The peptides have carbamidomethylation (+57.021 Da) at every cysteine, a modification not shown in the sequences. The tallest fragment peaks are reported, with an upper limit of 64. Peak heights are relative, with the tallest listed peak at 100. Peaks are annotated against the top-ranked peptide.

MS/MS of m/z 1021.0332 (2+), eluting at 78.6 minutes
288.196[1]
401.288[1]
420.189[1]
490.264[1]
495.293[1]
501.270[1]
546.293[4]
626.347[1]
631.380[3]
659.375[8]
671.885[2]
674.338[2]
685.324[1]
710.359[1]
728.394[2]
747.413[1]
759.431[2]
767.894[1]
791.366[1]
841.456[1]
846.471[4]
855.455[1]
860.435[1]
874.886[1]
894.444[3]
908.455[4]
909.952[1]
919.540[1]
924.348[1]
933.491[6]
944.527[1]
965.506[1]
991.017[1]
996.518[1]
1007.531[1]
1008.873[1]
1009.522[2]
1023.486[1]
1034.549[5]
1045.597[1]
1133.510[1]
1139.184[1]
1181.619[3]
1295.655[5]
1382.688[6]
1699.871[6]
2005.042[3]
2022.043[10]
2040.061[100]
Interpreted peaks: 401.288 = y3; 546.293 = b5; 631.380 = y5; 659.375 = b6; 728.394 = b7-H2O; 759.431 = y6; 767.894 = y14-H2O²⁺; 846.471 = y7; 860.435 = b8; 933.491 = y8; 1007.531 = b9; 1034.549 = y9; 1181.619 = y10; 1295.655 = y11; 1382.688 = y12; 1699.871 = y15
Rank 1: ILDFGLSNFTSSQTELIR (99%)
Elemental formula: C91H145N23O30 | Monoisotopic mass: 2040.0528 Da | Mass error: -0.5 ppm | Backbone bonds with an ion: 11 of 17 | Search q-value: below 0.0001 | Precursor neutral mass: 2040.052 Da

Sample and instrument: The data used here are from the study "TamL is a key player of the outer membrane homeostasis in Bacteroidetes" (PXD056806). The sample analysed here came from Flavobacterium johnsoniae. Recorded for this sample: medium: CYE medium. Enzyme: trypsin. The data come from timsTOF Pro.